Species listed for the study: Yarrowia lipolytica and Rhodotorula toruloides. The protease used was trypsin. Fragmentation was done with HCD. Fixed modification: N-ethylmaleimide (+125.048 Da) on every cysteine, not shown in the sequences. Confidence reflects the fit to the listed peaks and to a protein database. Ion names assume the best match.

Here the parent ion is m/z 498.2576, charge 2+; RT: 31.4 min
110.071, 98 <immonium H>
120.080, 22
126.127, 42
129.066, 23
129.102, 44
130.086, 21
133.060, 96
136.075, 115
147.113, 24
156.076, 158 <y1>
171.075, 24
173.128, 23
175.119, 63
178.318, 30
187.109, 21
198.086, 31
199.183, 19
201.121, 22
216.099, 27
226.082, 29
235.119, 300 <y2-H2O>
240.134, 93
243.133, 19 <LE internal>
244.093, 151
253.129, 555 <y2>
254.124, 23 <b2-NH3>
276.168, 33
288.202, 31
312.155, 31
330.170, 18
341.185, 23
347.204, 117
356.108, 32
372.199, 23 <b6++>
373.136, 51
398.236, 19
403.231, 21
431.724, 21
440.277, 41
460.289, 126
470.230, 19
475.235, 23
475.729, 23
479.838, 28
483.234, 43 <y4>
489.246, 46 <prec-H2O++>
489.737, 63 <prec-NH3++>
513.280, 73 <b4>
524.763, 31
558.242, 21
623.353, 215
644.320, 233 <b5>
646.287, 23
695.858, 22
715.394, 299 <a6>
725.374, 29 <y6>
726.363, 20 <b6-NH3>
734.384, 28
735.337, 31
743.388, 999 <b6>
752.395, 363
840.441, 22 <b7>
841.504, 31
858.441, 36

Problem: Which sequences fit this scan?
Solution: NRLEMVPH
Confidence in the match: fairly confident, 95%
Other contenders: none

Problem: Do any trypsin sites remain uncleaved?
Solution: Uncut after R2; total 1.

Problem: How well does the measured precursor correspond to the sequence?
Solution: The expected m/z is 498.2582, making the error -1.2 ppm.